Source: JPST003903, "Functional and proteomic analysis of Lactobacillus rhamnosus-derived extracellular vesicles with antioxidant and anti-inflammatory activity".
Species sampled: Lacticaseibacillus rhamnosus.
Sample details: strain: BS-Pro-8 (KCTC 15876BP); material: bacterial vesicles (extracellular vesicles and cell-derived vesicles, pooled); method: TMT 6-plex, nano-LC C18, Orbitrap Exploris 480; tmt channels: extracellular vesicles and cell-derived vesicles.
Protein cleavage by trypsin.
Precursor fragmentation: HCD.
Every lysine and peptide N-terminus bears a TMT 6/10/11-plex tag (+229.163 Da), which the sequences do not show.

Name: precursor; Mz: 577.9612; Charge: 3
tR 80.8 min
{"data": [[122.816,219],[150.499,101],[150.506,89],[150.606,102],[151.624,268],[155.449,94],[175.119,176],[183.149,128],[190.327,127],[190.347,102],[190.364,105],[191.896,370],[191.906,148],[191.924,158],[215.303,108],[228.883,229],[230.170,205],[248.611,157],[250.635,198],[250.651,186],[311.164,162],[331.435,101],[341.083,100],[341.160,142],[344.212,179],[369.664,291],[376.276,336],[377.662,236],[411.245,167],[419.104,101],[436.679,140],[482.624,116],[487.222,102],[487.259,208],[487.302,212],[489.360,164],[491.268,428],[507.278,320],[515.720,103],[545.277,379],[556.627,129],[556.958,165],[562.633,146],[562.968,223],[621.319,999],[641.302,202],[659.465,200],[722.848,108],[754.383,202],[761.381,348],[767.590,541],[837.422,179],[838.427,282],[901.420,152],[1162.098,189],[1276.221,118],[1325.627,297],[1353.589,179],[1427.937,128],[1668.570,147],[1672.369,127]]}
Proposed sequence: NYNPLM(+15.99)IDDVHR
Reliability: confident
Precursor error: +0.3 ppm; Explained intensity: 25%; Backbone bonds with an ion: 8 of 11; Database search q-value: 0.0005; Observed mass: 1730.862 Da; Residues the ladder does not order: P4-L5, V10-H11
Assigned peaks: [(175.119, "y(1)"), (230.170, "cleaved tag"), (344.212, "b(1)"), (411.245, "y(3)"), (507.278, "b(2)"), (556.627, "parent-64^3"), (556.958, "parent-64^3 M+1"), (621.319, "b(3)"), (641.302, "y(5)"), (754.383, "y(6)"), (837.422, "y(7)-64"), (901.420, "y(7)")]